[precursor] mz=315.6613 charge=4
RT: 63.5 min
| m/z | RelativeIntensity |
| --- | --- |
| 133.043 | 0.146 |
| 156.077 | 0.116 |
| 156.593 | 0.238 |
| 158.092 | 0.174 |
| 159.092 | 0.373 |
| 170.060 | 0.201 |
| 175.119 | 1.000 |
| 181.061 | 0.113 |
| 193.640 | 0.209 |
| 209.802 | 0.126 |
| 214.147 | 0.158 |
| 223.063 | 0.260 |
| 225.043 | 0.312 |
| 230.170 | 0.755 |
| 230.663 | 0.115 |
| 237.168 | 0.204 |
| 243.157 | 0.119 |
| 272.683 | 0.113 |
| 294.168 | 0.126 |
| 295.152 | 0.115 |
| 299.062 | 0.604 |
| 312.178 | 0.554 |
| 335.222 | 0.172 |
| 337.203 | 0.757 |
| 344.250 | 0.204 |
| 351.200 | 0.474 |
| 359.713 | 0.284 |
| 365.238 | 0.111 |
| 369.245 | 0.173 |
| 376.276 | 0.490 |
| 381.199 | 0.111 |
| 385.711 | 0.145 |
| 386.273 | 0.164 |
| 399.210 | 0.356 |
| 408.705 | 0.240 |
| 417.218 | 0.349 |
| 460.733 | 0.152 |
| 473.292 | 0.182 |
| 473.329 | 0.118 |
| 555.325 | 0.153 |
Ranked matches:
* [+229.1629]-RWEC[+57.0215]SHR [very high]
Calculated monoisotopic mass: 1258.6192 Da
Precursor mass error: -2.5 ppm
Bonds covered: 5 of 6
Taxon: Homo sapiens
Explained peaks:
* 133.04 = imm(C(cam))
* 156.59 = y2^2
* 158.09 = y1-NH3
* 159.09 = imm(W)
* 175.12 = y1
* 193.64 = b1^2
* 230.17 = whole tag
* 294.17 = y2-H2O
* 295.15 = y2-NH3
* 312.18 = y2
* 351.20 = b3^2
* 381.20 = y3-H2O
* 386.27 = b1
* 399.21 = y3
* 555.33 = b2-NH3

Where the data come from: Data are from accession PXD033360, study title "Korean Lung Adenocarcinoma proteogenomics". The sample analysed here came from Homo sapiens. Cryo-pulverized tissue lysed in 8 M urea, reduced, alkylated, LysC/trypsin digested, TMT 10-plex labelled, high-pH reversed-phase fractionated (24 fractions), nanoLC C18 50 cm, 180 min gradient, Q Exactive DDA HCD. Experimental condition: material: lung tissue; clinical group: never-smoker lung adenocarcinoma without EGFR or ALK alteration; extract: tryptic peptides, high-pH reversed-phase fraction, global proteome; fraction: 12. enzyme=trypsin. These are HCD spectra acquired on Q Exactive.